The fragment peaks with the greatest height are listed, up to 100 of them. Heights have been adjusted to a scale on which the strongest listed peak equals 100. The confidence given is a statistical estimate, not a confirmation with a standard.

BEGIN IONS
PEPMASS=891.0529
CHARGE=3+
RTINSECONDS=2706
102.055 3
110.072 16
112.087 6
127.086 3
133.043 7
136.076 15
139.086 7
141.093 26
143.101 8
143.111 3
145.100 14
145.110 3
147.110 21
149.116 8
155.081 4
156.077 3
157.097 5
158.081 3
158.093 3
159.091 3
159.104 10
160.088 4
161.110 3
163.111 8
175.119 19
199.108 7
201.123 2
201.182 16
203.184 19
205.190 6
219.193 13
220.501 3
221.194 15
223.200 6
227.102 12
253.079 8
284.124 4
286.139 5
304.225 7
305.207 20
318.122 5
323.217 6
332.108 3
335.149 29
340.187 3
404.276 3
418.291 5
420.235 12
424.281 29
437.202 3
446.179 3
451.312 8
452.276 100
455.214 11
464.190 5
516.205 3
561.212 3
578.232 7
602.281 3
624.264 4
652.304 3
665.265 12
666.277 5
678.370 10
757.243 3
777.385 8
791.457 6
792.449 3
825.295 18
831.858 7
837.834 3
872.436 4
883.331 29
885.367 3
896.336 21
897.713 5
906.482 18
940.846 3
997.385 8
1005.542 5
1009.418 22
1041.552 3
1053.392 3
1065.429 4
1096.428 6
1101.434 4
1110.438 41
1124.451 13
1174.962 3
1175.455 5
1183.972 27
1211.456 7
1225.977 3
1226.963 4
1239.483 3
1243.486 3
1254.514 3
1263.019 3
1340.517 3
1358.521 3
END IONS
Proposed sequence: not identified
Precursor neutral mass: 2670.137 Da

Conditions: Sample origin: Penaeus vannamei. Conditions of this sample: material: hepatopancreas; treatment: white spot syndrome virus infection; time: 12 h post infection. Protease used: trypsin. Measurements were performed with Q Exactive HF as the instrument.